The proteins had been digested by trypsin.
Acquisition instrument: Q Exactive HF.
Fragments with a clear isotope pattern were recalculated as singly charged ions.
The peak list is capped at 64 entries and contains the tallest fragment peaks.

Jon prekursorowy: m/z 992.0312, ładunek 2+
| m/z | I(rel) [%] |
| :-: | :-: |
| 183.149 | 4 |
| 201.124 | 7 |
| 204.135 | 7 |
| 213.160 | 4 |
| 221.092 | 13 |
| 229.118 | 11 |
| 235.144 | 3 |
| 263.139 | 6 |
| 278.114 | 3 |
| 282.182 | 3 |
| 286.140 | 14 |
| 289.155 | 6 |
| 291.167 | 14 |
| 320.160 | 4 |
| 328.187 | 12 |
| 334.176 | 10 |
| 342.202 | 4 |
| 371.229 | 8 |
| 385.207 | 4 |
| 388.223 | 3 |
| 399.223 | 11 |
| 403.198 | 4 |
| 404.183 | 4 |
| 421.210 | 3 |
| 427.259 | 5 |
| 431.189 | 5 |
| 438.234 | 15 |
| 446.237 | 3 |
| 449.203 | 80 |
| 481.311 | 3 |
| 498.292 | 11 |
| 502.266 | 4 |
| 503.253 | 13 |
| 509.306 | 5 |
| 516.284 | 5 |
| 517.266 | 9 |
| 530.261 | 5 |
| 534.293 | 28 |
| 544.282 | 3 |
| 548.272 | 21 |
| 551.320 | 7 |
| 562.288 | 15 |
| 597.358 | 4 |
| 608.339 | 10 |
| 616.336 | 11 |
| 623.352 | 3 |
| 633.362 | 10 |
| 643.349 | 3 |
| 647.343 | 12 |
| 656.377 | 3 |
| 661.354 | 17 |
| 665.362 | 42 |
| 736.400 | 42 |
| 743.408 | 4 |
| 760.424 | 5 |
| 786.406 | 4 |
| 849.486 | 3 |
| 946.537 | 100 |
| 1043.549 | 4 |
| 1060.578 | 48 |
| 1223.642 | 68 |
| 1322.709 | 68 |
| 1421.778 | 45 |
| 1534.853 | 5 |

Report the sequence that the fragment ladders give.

Precursor m/z = 992.0312, charge = 2+, neutral mass = 1982.048 Da.

y series | from C-terminus | start H2O + H+ (19.018):
y2 204.135: +185.117 = perhaps G + K (order unknown)
y3 291.167: +87.032 = S
y4 438.234: +147.067 = F
y5 551.320: +113.086 = L/I
y6 608.339: +57.019 = G
y7 665.362: +57.023 = G
y8 736.400: +71.038 = A
y9 849.486: +113.086 = L/I
y10 946.537: +97.051 = P
y11 1060.578: +114.041 = N
y12 1223.642: +163.064 = Y
y13 1322.709: +99.067 = V
y14 1421.778: +99.069 = V
y15 1534.853: +113.075 = L/I
How far from the last y ion to MH+? 448.20 = an unassigned stretch

b ions in order from the N-terminus, measured from a proton (1.007):
b2 221.092: +220.085 = perhaps G + Y (order unknown)
b3 334.176: +113.084 = L/I
b4 449.203: +115.027 = D
b5 562.288: +113.085 = L/I
b6 661.354: +99.066 = V
b7 760.424: +99.070 = V

Result: {220.085}LDLVVYNPLAGGLFS{185.117}, incomplete where a mass is shown. L stands for leucine or isoleucine, which have the same mass.

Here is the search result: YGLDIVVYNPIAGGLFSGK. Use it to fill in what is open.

220.085: YG, 220.085 by calculation
185.117: GK, 185.116 by calculation
Its calculated mass is 1982.051 Da, and the precursor gives 1982.048.

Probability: 99%
Interpreted peaks: 946.537 -> y10; 449.203 -> b4; 1322.709 -> y13; 1223.642 -> y12; 1060.578 -> y11; 1421.778 -> y14; 665.362 -> y7; 736.400 -> y8; 534.293 -> y5-17; 661.354 -> b6; 562.288 -> b5; 438.234 -> y4; 291.167 -> y3; 286.140 -> internal GLD; 221.092 -> b2; 328.187 -> internal DIV; 399.223 -> internal GLDI; 229.118 -> internal LD; 633.362 -> a6; 608.339 -> y6; 334.176 -> b3; 204.135 -> y2; 201.124 -> internal LD-28; 551.320 -> y5; 263.139 -> internal VY; 760.424 -> b7; 1534.853 -> y15; 509.306 -> internal PIAGGL; 431.189 -> b4-18; 213.160 -> internal IV; 342.202 -> internal LDI; 1043.549 -> y11-17; 278.114 -> internal YN; 544.282 -> b5-18; 849.486 -> y9; 282.182 -> internal PIA; 235.144 -> internal VY-28; 643.349 -> b6-18; 421.210 -> y4-17